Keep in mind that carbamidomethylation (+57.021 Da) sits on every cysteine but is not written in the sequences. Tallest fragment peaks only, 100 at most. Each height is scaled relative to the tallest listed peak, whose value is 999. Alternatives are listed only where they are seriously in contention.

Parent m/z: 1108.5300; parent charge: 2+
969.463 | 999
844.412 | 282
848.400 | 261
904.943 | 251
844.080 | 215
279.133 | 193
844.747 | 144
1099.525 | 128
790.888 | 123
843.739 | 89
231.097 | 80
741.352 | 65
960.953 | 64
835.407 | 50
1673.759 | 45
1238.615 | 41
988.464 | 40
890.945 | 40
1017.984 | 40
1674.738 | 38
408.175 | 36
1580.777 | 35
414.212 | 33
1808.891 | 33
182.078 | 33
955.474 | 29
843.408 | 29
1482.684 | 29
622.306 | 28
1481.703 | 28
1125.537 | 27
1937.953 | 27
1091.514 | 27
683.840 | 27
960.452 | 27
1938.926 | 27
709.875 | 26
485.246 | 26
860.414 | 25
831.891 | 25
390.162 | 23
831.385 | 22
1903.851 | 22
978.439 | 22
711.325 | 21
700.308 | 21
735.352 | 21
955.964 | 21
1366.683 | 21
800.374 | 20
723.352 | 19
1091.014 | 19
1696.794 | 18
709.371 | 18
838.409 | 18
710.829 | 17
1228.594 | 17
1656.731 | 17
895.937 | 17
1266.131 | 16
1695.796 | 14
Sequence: LYHAHTHQHLQDVDIEPY
Assignment confidence: 99%
Molecular formula: C100H142N28O30
Explained intensity: 66%
Bond coverage: 15 of 17
From protein: C-Jun-amino-terminal kinase-interacting protein 3 (MAPK8IP3, Q9UPT6)
Location: 1113-1130
Neutral mass: 2215.045 Da
Fragment annotation: [(969.463, "b16^2"), (848.400, "b14^2"), (904.943, "b15^2"), (279.133, "y2"), (1099.525, "p-H2O^2"), (790.888, "b13^2"), (741.352, "b12^2"), (960.953, "b16-NH3^2"), (1238.615, "b10"), (988.464, "b8"), (1017.984, "b17^2"), (408.175, "y3"), (1580.777, "b13"), (414.212, "b3"), (1808.891, "b15"), (182.078, "y1"), (622.306, "b5"), (1481.703, "b12"), (1125.537, "b9"), (1091.514, "y9"), (683.840, "b11^2"), (960.452, "b16-H2O^2"), (485.246, "b4"), (860.414, "b7"), (390.162, "y3-H2O"), (978.439, "y8"), (735.352, "y6"), (1366.683, "b11"), (723.352, "b6"), (1696.794, "b14 isotope"), (1228.594, "y10"), (895.937, "b15-H2O^2"), (1695.796, "b14")]

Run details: Material from Homo sapiens was analysed. Fragment ions were generated by HCD.